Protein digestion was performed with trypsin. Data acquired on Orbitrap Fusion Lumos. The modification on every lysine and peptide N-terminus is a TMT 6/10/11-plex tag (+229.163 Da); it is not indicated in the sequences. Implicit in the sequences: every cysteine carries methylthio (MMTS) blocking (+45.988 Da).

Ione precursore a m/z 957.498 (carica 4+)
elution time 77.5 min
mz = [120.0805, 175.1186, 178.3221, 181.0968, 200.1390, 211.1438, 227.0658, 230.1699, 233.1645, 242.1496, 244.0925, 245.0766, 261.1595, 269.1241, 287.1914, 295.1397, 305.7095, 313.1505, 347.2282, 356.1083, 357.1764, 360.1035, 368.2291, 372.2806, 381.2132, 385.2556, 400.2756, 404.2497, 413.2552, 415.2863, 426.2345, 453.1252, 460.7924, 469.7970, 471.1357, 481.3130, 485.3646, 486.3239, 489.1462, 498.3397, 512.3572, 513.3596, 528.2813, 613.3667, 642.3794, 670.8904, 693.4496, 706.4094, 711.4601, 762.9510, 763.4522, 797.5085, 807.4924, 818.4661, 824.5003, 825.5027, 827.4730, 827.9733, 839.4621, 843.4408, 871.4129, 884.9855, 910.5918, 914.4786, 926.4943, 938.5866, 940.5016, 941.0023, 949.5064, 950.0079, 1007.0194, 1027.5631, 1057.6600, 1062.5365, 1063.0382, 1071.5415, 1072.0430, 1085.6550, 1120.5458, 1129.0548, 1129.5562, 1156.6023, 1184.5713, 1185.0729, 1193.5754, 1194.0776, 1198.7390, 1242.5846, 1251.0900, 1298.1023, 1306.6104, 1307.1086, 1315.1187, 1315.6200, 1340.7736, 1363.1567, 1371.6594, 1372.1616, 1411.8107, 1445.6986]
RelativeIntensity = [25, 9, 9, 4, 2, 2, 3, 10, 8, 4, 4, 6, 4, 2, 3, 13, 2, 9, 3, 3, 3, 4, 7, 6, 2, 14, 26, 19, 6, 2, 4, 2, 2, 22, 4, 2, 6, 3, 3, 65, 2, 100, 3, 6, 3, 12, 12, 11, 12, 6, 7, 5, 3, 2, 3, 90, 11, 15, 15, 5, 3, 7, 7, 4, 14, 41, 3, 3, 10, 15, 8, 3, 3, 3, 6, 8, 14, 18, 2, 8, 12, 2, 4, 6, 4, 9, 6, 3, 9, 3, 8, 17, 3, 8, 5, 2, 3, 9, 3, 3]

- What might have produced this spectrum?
  GIIPTNLFLQDEDEDEDELAGKSPEDLPLR, probability 0.99

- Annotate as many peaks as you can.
  120.0805 is F immonium, 175.1186 is y1, 211.1438 is int(IP), 227.0658 is int(DE-18), 230.1699 is tag ion, 233.1645 is int(LF-28), 242.1496 is int(LQ), 244.0925 is int(QD), 245.0766 is int(DE), 261.1595 is int(LF), 287.1914 is b1, 295.1397 is int(PTN-18), 313.1505 is int(PTN), 357.1764 is int(LQD), 360.1035 is int(DED), 368.2291 is y3-17, 372.2806 is a2, 385.2556 is y3, 400.2756 is b2, 415.2863 is int(GK), 426.2345 is int(IPTN), 481.3130 is y4-17, 485.3646 is a3, 486.3239 is int(AGK), 489.1462 is int(DEDE), 498.3397 is y4, 513.3596 is b3, 613.3667 is y5, 642.3794 is y9^2, 670.8904 is y10^2, 693.4496 is b5-18, 706.4094 is y11^2, 711.4601 is b5, 762.9510 is y12^2, 763.4522 is y12^2+i, 797.5085 is a6, 807.4924 is b6-18, 818.4661 is y13-18^2, 825.5027 is b6, 827.4730 is y13^2, 827.9733 is y13^2+i, 839.4621 is y7, 884.9855 is y14^2, 910.5918 is a7, 926.4943 is y8, 938.5866 is b7, 940.5016 is y15-18^2, 941.0023 is y15-17^2, 949.5064 is y15^2, 950.0079 is y15^2+i, 1007.0194 is y16^2, 1057.6600 is a8, 1062.5365 is y17-18^2, 1063.0382 is y17-18^2+i, 1071.5415 is y17^2, 1072.0430 is y17^2+i, 1085.6550 is b8, 1120.5458 is y18-17^2, 1129.0548 is y18^2, 1129.5562 is y18^2+i, 1184.5713 is y19-18^2, 1185.0729 is y19-17^2, 1193.5754 is y19^2, 1194.0776 is y19^2+i, 1198.7390 is b9, 1242.5846 is y20-17^2, 1251.0900 is y20^2, 1306.6104 is y21-17^2, 1307.1086 is y21-17^2+i, 1315.1187 is y21^2, 1315.6200 is y21^2+i, 1340.7736 is y10, 1363.1567 is y22-17^2, 1371.6594 is y22^2, 1372.1616 is y22^2+i, 1411.8107 is y11

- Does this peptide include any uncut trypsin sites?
  The missed-cleavage count is 1, with no cut after K22.